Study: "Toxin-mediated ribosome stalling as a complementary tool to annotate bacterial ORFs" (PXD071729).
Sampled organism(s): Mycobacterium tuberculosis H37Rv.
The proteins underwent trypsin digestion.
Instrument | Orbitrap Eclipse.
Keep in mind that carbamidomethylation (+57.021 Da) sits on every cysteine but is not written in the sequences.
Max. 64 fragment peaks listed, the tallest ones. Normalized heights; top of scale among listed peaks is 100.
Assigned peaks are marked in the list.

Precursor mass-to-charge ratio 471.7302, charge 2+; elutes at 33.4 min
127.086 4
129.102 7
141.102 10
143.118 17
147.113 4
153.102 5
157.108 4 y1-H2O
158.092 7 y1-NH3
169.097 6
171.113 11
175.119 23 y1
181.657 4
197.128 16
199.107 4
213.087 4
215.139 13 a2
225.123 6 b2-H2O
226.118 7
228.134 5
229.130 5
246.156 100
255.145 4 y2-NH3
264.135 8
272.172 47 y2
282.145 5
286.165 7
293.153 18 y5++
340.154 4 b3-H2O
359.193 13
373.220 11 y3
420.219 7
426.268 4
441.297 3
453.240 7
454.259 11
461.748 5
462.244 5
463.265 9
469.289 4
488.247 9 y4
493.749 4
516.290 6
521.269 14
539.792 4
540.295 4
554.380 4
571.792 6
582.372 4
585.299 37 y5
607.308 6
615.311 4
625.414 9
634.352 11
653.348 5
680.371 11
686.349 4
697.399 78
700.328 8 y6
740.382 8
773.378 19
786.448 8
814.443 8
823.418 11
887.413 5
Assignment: ELDPDTPR (0.99)
PTMs: none
Formula: C39H63N11O16
Theoretical neutral mass: 941.4454 Da
Precursor error: +0.4 ppm
Source protein: Possible bifunctional enzyme: 2-hydroxyhepta-2,4-diene-1,7-dioate isomerase (HHDD isomerase) + cyclase/dehydrase (Rv0939, O86346)
Protein's organism: Mycobacterium tuberculosis
Probably co-isolated: TPAGVVM(ox)SHQNVR (3+, m/z 471.24): b2 (199.107) | y4 (516.290) | y5 (653.348) | y6 (740.382) | y7 (887.413)